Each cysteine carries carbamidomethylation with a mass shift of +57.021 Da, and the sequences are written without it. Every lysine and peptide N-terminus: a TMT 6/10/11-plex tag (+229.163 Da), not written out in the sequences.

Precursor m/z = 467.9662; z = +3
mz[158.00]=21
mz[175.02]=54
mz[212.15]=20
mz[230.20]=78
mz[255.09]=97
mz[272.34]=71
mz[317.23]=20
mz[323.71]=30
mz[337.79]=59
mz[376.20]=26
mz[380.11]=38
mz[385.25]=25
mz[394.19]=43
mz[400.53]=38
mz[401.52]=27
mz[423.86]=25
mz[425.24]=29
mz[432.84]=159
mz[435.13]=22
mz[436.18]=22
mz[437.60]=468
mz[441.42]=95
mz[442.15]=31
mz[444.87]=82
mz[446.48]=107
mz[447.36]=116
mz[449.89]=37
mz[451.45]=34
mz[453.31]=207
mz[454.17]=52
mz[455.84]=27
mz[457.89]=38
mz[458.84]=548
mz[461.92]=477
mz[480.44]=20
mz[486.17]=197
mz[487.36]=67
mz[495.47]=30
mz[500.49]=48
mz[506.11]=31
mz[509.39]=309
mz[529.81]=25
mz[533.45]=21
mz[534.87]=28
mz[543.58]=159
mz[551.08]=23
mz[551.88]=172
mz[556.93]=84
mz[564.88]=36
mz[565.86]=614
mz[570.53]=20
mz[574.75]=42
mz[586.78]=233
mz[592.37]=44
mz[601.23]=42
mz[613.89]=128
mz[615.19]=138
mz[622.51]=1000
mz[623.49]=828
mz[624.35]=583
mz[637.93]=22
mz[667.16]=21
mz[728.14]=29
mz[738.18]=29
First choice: SKLETLPR
Confidence in the match: high, 99%
Modifications: only the fixed ones
Formula: C57[13C]8H114N14[15N]2O17
Precursor error: +0.8 ppm
Share of listed intensity explained: 34%
Cleavages seen: 6 of 7
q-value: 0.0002
Observed mass: 1400.877 Da
Order taken from the database: K2-L3
Labelled peaks:
| m/z | ion |
|---|---|
| 175.02 | y_1 |
| 255.09 | y_2-NH3 |
| 317.23 | b_1 |
| 385.25 | y_3 |
| 458.84 | b_4++ |
| 461.92 | parent-H2O+++ |
| 486.17 | y_4 |
| 487.36 | y_4 M+1 |
| 509.39 | b_5++ |
| 543.58 | y_7++ |
| 556.93 | b_6-H2O++ |
| 565.86 | b_6++ |
| 615.19 | y_5 |

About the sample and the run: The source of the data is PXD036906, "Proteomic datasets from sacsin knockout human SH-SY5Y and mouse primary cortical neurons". Taxonomy: Mus musculus. Lysates acetone precipitated, reduced, alkylated, trypsin digested, TMT labelled and mixed, high pH reversed-phase fractionated into 24 concatenated fractions; nanoLC C18 on Orbitrap Fusion Lumos in SPS-MS3 mode. Enzyme: trypsin. Fragmentation was done with CID. Fragment tolerance: 0.5 m/z.